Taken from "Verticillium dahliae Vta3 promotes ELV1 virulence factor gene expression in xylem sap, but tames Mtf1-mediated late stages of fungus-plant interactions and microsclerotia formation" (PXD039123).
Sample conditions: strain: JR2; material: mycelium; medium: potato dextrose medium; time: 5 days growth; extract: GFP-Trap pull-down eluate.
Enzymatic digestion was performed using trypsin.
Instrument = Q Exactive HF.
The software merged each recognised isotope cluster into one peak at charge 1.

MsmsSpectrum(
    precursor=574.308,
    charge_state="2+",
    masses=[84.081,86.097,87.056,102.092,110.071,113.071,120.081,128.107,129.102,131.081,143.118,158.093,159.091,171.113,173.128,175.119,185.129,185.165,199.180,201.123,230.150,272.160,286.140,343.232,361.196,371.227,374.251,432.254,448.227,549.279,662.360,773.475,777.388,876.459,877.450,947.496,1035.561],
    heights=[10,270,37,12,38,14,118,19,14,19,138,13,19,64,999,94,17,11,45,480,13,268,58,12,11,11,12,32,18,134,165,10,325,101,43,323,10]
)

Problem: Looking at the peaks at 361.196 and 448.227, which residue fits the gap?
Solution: The gap amounts to 87.031; the matching residue is serine (S) at residue mass 87.032.

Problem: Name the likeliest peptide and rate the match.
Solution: {"SIAVDITSWR": "99%"}

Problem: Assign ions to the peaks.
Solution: 86.097 immonium L/I | 143.118 internal AV-CO | 158.093 y1-NH3+ | 159.091 immonium W | 171.113 internal AV | 173.128 a2+ | 175.119 y1+ | 185.129 internal IA | 201.123 b2+ | 272.160 b3+ | 286.140 internal AVD | 343.232 a4+ | 361.196 y2+ | 371.227 b4+ | 448.227 y3+ | 549.279 y4+ | 662.360 y5+ | 777.388 y6+ | 876.459 y7+ | 947.496 y8+

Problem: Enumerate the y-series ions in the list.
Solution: y1, y2, y3, y4, y5, y6, y7 and y8.

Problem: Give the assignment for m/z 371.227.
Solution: m/z 371.227 represents b4+, namely the first 4 residues (SIAV), charge 1+.